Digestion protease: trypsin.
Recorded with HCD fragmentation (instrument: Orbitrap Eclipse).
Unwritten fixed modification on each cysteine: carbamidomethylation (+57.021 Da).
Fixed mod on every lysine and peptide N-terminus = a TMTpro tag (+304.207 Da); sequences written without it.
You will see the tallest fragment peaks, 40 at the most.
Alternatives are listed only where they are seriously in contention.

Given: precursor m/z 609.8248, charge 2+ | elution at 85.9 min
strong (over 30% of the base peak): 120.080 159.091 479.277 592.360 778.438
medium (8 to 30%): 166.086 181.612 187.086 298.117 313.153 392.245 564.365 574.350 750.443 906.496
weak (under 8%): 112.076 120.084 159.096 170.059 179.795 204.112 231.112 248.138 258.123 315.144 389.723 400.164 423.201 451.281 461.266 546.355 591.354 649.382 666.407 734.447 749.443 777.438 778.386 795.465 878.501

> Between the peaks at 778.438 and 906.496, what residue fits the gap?
The match is glutamine (Q): gap 128.058, residue mass 128.059.

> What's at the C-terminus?
Phenylalanine [F].

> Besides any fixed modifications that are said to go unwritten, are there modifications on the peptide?
No modifications to list.

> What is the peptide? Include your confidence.
SSIWQFF
Assignment confidence: confident

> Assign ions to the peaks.
120.080 is imm F, 159.091 is imm W, 166.086 is y1, 313.153 is y2, 315.144 is WQ internal, 392.245 is b1, 423.201 is y3-H2O, 451.281 is a2, 461.266 is b2-H2O, 479.277 is b2, 564.365 is a3, 574.350 is b3-H2O, 592.360 is b3, 750.443 is a4, 778.438 is b4, 878.501 is a5, 906.496 is b5

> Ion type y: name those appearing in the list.
y1 and y2.

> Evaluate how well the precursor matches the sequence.
m/z (calc) = 609.8276; error = -4.5 ppm.

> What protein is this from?
C-Jun-amino-terminal kinase-interacting protein 4 (SPAG9, O60271), residues 550 to 556.

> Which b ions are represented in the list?
b1, b2, b3, b4 and b5.